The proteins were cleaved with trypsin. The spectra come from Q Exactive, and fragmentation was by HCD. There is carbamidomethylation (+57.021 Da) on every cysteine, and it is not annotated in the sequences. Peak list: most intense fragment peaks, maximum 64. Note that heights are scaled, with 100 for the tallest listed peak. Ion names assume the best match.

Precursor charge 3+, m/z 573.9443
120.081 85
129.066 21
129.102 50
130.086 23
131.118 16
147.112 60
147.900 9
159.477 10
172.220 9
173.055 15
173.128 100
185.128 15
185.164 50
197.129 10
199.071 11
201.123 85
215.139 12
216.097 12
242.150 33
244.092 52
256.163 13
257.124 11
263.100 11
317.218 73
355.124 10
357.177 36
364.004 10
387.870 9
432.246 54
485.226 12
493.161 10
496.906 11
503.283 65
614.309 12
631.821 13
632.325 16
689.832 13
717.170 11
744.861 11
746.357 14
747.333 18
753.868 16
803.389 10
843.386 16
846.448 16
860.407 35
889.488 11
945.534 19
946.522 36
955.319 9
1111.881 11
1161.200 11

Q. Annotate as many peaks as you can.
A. y1 +K 147.112 | y3 +GI 317.218 | y4 +N[+0.9840] 432.246 | y5 +A 503.283 | y6 +E 632.325 | b2 +IQ 242.150 | b3 +D 357.177 | b7 747.333 | b8 +I 860.407 | y1-H2O 129.102 | y1-NH3 130.086 | y6-H2O 614.309 | b8-NH3 843.386 | int(GA) 129.066 | int(DG) 173.055 | int(QD-CO) 216.097 | int(QD) 244.092 | int(FD) 263.100 | F immonium 120.081

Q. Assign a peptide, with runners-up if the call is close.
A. IQDGAFDINNEAN[+0.9840]GIK
Assignment confidence: high, 99%
Runners-up: none close

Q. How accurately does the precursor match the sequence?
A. The deviation from the calculated m/z of 573.9443 is 0.0 ppm.